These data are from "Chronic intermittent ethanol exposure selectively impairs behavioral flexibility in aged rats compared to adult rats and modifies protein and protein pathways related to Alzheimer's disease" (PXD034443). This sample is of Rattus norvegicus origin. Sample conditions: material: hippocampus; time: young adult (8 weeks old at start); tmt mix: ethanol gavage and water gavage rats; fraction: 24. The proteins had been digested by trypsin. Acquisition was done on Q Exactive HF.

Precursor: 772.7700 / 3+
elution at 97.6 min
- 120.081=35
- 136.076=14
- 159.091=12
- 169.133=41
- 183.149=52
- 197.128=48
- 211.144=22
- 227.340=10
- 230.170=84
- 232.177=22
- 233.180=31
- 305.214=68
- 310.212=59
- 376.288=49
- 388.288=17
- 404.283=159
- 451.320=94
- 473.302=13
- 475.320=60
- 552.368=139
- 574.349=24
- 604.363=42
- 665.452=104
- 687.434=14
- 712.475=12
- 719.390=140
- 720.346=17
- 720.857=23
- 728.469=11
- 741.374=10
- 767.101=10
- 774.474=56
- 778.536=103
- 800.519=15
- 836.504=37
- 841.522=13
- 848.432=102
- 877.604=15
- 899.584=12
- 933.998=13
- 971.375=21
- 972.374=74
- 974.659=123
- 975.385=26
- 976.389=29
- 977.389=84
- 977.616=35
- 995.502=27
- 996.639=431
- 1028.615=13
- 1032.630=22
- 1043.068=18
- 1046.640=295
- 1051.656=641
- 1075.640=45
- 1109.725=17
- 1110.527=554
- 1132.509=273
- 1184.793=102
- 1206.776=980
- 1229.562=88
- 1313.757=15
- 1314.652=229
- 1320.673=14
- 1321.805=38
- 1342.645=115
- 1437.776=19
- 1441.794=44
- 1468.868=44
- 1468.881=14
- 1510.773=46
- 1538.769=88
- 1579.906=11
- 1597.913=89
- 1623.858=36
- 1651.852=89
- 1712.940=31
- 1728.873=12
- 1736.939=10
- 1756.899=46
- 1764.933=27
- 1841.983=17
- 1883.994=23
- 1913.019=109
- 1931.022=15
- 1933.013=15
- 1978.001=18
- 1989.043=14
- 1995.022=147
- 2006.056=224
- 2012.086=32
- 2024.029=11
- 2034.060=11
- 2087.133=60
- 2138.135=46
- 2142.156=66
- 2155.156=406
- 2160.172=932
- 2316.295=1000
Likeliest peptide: [+304.2071]-VAEDEFDPIPVLITK[+304.2071] with a sodium ion in place of a proton (+21.982 Da) (unlocalised) [90%]
Neutral mass: 2315.288 Da
Peak annotations:
precursor 2316.30
b7 1132.51
a9 1314.65
b1 404.28
b4 719.39
y2 552.37
y6 974.66
b9 1342.65
y14 1913.02
y3 665.45
y4 778.54
y8 1184.79
b5 848.43
y1 451.32
b12 1651.85
y11 1597.91
b11 1538.77
b8 1229.56
whole tag 305.21
b2 475.32
internal IPV 310.21
a1 376.29
a11 1510.77
y10 1468.87
b3 604.36
y9 1321.81
a12 1623.86
immonium F 120.08
y12 1712.94
b13 1764.93
b6 995.50
y13 1841.98
y5 877.60
y11-18 1579.91
a13 1736.94
precursor-17^3 767.10